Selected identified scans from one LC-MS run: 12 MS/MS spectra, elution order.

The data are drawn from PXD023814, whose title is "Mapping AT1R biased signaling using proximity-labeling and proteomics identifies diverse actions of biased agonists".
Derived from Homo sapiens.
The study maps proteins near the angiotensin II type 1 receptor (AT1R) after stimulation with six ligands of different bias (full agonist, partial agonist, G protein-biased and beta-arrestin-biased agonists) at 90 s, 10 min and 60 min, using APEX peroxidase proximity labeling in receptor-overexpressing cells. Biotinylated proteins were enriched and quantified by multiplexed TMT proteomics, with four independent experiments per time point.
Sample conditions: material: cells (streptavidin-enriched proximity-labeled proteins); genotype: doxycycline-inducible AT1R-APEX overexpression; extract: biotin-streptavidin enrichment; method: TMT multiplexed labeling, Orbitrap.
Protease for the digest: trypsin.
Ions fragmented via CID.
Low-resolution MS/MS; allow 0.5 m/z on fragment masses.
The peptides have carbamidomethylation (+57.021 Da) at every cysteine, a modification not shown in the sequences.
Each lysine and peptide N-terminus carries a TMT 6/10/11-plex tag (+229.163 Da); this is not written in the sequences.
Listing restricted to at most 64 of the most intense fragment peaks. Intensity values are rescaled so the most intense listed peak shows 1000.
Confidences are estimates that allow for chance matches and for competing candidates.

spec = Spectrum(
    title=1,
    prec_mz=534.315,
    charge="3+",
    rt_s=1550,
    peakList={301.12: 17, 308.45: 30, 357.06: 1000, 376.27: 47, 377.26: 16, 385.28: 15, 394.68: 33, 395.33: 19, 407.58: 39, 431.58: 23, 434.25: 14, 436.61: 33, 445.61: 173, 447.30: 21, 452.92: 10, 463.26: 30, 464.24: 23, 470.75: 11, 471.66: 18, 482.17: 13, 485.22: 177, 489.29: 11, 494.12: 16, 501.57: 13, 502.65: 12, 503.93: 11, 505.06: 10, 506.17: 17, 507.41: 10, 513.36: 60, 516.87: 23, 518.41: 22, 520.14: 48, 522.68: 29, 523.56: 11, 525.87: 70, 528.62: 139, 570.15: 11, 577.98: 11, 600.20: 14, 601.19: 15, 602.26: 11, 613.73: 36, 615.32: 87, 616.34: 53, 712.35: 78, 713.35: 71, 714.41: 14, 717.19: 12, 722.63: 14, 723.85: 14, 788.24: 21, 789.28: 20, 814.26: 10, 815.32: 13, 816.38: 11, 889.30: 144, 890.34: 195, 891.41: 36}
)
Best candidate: TDSLAATPPAAK (confidence 99%)
Matched peaks:
m/z 357.06: y5++
m/z 376.27: y1+
m/z 377.26: y1+ isotope
m/z 394.68: b6++
m/z 445.61: b7++
m/z 447.30: y2+
m/z 485.22: b8-H2O++ or b8-NH3++
m/z 518.41: y3+
m/z 528.62: precursor-H2O+++
m/z 615.32: y4+
m/z 712.35: y5+
m/z 788.24: b6+
m/z 889.30: b7+

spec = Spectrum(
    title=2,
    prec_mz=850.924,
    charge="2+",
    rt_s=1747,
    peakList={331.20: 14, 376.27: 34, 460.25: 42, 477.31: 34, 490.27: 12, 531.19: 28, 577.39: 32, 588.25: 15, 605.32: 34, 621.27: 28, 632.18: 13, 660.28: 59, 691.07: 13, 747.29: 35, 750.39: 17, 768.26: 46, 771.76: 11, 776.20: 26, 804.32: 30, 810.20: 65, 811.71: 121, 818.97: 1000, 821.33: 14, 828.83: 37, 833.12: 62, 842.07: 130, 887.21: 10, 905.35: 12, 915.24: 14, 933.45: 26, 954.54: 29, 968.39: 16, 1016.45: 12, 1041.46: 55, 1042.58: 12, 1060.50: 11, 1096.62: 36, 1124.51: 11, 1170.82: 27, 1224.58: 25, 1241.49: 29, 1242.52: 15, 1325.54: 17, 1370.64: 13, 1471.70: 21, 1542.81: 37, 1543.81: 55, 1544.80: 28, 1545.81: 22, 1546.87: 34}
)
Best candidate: SMENIM[Oxidation]EMNK (confidence 90%)
Matched peaks:
m/z 376.27: y1+
m/z 490.27: y2+
m/z 577.39: b3+
m/z 621.27: y3+
m/z 750.39: y4+
m/z 804.32: b5+
m/z 842.07: precursor-H2O++
m/z 933.45: b6-H2O+
m/z 1325.54: b9+

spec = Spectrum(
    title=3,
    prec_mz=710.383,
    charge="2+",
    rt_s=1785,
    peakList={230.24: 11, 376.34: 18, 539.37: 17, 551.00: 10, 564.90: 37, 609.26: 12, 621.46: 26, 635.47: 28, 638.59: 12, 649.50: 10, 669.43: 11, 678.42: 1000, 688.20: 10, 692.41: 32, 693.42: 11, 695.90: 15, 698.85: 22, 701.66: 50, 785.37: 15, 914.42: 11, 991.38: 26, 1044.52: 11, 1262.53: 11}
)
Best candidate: M[Oxidation]EEFVYK (confidence 90%)
Matched peaks:
m/z 376.34: y1+
m/z 539.37: y2+
m/z 621.46: y3-NH3+
m/z 635.47: b3+
m/z 701.66: precursor-H2O++
m/z 1044.52: b6+

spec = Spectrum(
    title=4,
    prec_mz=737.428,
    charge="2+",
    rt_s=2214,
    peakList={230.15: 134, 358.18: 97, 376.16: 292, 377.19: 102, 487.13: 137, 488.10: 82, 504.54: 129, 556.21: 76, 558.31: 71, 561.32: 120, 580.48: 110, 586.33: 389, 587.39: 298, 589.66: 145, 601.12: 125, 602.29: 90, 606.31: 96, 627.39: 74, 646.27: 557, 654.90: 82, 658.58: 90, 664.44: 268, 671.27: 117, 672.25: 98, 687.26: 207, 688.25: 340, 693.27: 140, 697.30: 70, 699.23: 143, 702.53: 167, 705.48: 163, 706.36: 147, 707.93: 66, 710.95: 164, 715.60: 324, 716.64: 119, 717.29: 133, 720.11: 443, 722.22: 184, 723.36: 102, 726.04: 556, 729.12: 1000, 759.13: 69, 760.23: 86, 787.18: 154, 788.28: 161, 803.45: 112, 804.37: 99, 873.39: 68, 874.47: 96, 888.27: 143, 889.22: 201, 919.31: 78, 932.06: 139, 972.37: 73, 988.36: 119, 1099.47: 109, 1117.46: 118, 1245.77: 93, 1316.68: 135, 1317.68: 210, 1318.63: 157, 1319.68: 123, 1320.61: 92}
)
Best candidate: QENWTPLK (confidence 99%)
Matched peaks:
m/z 358.18: b1+
m/z 376.16: y1+
m/z 377.19: y1+ isotope
m/z 487.13: b2+
m/z 586.33: y3+
m/z 601.12: b3+
m/z 687.26: y4+
m/z 729.12: precursor-NH3++
m/z 759.13: a4+
m/z 787.18: b4+
m/z 873.39: y5+
m/z 888.27: b5+
m/z 1099.47: y7-NH3+

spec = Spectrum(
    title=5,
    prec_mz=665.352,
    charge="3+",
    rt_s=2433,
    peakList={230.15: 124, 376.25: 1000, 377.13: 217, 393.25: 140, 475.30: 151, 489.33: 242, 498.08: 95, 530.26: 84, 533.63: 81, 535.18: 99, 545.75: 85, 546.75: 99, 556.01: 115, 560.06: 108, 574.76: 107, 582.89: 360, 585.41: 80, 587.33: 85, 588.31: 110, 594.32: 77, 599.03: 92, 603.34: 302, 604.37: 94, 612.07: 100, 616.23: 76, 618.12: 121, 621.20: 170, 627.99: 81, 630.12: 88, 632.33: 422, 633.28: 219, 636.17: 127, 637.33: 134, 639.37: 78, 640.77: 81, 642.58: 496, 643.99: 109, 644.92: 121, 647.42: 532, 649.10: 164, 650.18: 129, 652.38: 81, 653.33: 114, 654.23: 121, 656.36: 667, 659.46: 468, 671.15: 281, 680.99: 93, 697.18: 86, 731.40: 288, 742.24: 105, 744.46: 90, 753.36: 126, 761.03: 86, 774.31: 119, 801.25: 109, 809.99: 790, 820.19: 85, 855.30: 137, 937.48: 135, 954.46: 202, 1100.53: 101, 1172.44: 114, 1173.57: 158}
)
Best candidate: FPEGCTNEVQNIK (confidence 99%)
Matched peaks:
m/z 376.25: y1+
m/z 489.33: y2+
m/z 582.89: b8++
m/z 588.31: y8++
m/z 603.34: y3+ or b3+
m/z 632.33: b9++
m/z 659.46: precursor-H2O+++
m/z 731.40: y4+
m/z 744.46: b11-H2O++
m/z 753.36: b11++
m/z 761.03: y11++
m/z 809.99: b12++

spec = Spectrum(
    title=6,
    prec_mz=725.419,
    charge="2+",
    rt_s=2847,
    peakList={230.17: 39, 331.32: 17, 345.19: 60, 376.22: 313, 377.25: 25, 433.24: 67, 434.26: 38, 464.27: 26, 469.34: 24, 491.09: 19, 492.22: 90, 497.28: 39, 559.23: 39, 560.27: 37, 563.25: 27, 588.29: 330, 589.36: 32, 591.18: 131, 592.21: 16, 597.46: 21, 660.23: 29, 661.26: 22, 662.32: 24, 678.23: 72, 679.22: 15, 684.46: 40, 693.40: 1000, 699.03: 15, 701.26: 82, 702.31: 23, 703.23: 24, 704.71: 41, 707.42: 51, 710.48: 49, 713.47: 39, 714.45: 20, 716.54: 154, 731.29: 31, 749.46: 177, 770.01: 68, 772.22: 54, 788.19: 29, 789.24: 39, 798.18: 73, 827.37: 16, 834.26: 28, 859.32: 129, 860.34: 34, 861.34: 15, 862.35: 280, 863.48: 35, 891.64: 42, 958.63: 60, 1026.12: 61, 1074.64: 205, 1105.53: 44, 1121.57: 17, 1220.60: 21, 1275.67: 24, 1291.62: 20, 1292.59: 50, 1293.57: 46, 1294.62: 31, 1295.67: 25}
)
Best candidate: DFVSALPDK (confidence 99%)
Matched peaks:
m/z 345.19: b1+
m/z 376.22: y1+
m/z 377.25: y1+ isotope
m/z 464.27: a2+
m/z 491.09: y2+
m/z 492.22: b2+
m/z 563.25: a3+
m/z 588.29: y3+
m/z 589.36: y3+ isotope
m/z 591.18: b3+
m/z 592.21: b3+ isotope
m/z 660.23: b4-H2O+
m/z 678.23: b4+
m/z 679.22: b4+ isotope
m/z 684.46: y4-NH3+
m/z 701.26: y4+
m/z 702.31: y4+ isotope
m/z 716.54: precursor-H2O++
m/z 731.29: b5-H2O+
m/z 749.46: b5+
m/z 859.32: y6+
m/z 860.34: y6+ isotope
m/z 862.35: b6+
m/z 863.48: b6+ isotope
m/z 958.63: y7+
m/z 1074.64: b8+
m/z 1105.53: y8+

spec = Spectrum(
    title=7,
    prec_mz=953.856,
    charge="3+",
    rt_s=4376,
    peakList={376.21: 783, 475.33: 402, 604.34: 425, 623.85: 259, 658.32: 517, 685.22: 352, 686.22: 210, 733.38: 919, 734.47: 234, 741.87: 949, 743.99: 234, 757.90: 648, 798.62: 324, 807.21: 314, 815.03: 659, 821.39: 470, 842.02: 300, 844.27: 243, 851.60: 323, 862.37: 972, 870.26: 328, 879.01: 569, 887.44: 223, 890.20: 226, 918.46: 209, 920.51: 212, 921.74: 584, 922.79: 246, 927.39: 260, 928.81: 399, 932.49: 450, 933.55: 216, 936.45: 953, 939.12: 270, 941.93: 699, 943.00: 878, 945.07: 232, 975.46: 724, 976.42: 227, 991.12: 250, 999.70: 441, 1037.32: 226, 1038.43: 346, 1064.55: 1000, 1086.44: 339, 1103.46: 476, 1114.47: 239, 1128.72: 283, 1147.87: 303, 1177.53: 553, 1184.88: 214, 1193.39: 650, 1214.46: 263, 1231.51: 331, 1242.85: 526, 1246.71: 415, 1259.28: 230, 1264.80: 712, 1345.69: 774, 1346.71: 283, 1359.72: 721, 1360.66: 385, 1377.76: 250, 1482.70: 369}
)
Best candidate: LTTLYENLSIHNQQLEEEVK (confidence 99%)
Matched peaks:
m/z 376.21: y1+
m/z 475.33: y2+
m/z 604.34: y3+
m/z 658.32: b4+
m/z 733.38: y4+
m/z 734.47: y4+ isotope
m/z 741.87: y10++
m/z 757.90: b11++
m/z 798.62: y11++
m/z 815.03: b12++
m/z 821.39: b5+
m/z 842.02: y12++
m/z 862.37: y5+
m/z 879.01: b13++
m/z 932.49: b6-H2O+
m/z 933.55: b6-H2O+ isotope
m/z 943.00: b14++
m/z 975.46: y6+
m/z 976.42: y6+ isotope
m/z 999.70: b15++
m/z 1064.55: b7+
m/z 1103.46: y7+
m/z 1128.72: b17++
m/z 1177.53: b8+
m/z 1193.39: b18++
m/z 1231.51: y8+
m/z 1242.85: b19++
m/z 1259.28: y19++
m/z 1345.69: y9+
m/z 1346.71: y9+ isotope
m/z 1377.76: b10+
m/z 1482.70: y10+

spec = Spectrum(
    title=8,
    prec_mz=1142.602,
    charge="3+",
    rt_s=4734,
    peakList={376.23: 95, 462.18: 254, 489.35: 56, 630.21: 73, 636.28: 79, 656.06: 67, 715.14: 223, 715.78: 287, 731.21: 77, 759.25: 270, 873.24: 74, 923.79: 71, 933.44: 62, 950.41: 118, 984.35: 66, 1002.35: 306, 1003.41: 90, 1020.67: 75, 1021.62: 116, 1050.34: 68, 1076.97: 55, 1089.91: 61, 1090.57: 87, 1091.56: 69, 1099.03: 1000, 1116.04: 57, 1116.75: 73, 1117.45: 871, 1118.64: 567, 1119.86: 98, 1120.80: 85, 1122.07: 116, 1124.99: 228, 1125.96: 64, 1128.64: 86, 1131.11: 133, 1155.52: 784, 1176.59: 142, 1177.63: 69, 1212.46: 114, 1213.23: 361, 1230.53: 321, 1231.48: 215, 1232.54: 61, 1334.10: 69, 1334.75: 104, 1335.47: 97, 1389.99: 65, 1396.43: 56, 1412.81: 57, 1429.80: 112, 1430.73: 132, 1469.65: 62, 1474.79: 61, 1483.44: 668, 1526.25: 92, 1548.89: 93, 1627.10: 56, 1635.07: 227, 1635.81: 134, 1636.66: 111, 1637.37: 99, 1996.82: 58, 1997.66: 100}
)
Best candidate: TMPAEGADDIPGPVTWEPRPENSIFLK (confidence 99%)
Matched peaks:
m/z 376.23: y1+
m/z 462.18: b2+
m/z 489.35: y2+
m/z 630.21: b4+
m/z 636.28: y3+
m/z 759.25: b5+
m/z 933.44: y6-NH3+
m/z 950.41: y6+
m/z 984.35: b8-H2O+
m/z 1002.35: b8+
m/z 1003.41: b8+ isotope
m/z 1021.62: y15++
m/z 1050.34: y16++
m/z 1099.03: y17++
m/z 1117.45: b9+
m/z 1118.64: b9+ isotope
m/z 1155.52: y18++
m/z 1176.59: y8+
m/z 1177.63: y8+ isotope
m/z 1212.46: b10-H2O+ or y19++
m/z 1230.53: b10+
m/z 1231.48: b10+ isotope
m/z 1334.10: y22++
m/z 1412.81: y10-NH3+
m/z 1429.80: y10+
m/z 1469.65: b25++
m/z 1526.25: b26++
m/z 1996.82: b17+

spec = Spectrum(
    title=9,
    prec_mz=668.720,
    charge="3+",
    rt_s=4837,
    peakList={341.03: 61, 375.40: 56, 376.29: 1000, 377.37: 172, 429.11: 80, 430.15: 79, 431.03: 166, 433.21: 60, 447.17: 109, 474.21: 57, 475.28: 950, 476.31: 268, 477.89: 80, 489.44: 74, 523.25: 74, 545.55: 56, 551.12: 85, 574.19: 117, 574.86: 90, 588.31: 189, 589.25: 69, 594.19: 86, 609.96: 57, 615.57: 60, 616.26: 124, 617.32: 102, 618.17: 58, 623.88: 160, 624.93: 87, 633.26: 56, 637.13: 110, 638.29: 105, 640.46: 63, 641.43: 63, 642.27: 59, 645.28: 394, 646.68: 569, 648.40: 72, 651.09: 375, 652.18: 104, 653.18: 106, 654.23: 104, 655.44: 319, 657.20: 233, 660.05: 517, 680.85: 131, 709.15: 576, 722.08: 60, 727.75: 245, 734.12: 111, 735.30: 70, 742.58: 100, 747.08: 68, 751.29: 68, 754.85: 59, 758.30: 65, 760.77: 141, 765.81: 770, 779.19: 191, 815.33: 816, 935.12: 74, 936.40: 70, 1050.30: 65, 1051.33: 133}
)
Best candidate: DNEFTVDPVLGLVK (confidence 99%)
Matched peaks:
m/z 376.29: y1+
m/z 377.37: y1+ isotope
m/z 475.28: y2+
m/z 476.31: y2+ isotope
m/z 477.89: y7++
m/z 574.19: b8++
m/z 588.31: y3+ or b3+
m/z 623.88: b9++
m/z 645.28: y4+
m/z 680.85: b10++
m/z 709.15: y11++ or b11++
m/z 765.81: b12++
m/z 815.33: b13++
m/z 1050.30: b7+

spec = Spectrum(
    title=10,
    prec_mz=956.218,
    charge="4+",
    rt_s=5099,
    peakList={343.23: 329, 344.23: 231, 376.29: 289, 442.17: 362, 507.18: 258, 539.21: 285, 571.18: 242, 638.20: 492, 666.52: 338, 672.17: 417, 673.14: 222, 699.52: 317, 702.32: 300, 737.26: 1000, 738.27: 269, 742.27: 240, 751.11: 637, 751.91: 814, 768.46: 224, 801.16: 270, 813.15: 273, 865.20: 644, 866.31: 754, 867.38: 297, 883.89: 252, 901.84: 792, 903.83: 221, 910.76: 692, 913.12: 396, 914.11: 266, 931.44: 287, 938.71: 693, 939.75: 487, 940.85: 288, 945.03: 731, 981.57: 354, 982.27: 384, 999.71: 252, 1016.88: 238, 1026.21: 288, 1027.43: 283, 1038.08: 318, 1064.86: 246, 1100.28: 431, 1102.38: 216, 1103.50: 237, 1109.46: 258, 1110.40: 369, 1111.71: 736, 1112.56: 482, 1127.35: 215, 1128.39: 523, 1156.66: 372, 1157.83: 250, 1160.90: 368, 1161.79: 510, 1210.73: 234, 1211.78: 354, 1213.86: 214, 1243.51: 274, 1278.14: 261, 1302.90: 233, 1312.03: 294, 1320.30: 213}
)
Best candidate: NYMVQTEDQYVFIHEALLEAATCGHTEVPAR (confidence 99%)
Matched peaks:
m/z 343.23: y3+
m/z 442.17: y4+
m/z 507.18: b2+
m/z 571.18: y5+
m/z 638.20: b3+
m/z 672.17: y6+
m/z 673.14: y6+ isotope
m/z 737.26: b4+
m/z 738.27: b4+ isotope
m/z 813.15: y15++
m/z 866.31: y8+
m/z 867.38: y8+ isotope
m/z 903.83: y17-H2O++ or y24-H2O+++
m/z 913.12: y17++
m/z 981.57: y18++
m/z 999.71: b14++
m/z 1038.08: y19++
m/z 1109.46: y10-H2O+
m/z 1111.71: y20++
m/z 1127.35: y10+
m/z 1160.90: y21++

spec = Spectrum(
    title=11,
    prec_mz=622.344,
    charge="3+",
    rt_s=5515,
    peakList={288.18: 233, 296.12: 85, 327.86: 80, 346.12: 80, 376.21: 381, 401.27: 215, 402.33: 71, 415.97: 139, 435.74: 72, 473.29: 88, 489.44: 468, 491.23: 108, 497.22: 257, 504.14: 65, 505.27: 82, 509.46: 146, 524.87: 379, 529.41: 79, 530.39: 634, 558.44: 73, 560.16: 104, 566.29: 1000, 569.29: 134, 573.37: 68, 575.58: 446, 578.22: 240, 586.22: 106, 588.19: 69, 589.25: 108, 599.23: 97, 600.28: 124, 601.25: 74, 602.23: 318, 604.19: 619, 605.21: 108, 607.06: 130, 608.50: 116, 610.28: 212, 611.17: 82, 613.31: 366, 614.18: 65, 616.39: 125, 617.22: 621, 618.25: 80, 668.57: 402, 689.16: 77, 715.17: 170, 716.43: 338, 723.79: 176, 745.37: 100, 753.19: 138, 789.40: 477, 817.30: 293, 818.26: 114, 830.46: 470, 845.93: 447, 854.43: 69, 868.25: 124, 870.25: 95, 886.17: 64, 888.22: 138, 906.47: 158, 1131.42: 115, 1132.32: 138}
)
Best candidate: SDAVLDFATVSEILR (confidence 99%)
Matched peaks:
m/z 288.18: y2+
m/z 401.27: y3+
m/z 402.33: y3+ isotope
m/z 435.74: y8-H2O++
m/z 489.44: b7++
m/z 524.87: b8++
m/z 530.39: y4+
m/z 566.29: b9-H2O++
m/z 575.58: b9++
m/z 599.23: y5-H2O+
m/z 600.28: y5-NH3+
m/z 602.23: b4+
m/z 617.22: y5+
m/z 618.25: y5+ isotope
m/z 668.57: b11++
m/z 716.43: y6+
m/z 789.40: b13++
m/z 817.30: y7+
m/z 818.26: y7+ isotope
m/z 830.46: b6+
m/z 845.93: b14++

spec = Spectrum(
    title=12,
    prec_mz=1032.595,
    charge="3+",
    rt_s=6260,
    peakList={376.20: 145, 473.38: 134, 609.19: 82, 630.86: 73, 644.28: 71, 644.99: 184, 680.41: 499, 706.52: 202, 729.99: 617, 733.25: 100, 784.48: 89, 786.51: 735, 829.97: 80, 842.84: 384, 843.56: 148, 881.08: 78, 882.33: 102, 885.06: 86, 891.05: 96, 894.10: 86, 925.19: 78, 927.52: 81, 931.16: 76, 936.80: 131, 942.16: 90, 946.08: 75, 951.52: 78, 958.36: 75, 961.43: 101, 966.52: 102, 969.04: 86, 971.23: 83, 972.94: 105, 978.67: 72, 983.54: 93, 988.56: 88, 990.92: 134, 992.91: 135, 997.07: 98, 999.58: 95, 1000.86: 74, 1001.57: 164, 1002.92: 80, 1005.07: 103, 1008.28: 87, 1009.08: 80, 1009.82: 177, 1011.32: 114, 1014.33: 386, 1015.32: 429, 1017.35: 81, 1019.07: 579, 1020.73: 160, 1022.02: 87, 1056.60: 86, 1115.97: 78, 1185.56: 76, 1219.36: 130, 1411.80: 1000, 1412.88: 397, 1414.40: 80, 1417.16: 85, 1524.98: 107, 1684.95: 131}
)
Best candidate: TVPVFESVEAAVLLPEEPVSQLGVK (confidence 90%)
Matched peaks:
m/z 376.20: y1+
m/z 680.41: b11++
m/z 706.52: y11++
m/z 729.99: b12++
m/z 786.51: b13++
m/z 842.84: b14++
m/z 931.16: y16-H2O++
m/z 1005.07: y17++
m/z 1020.73: b17++
m/z 1056.60: y8+
m/z 1185.56: y9+
m/z 1411.80: y11+
m/z 1412.88: y11+ isotope
m/z 1524.98: y12+
m/z 1684.95: b14+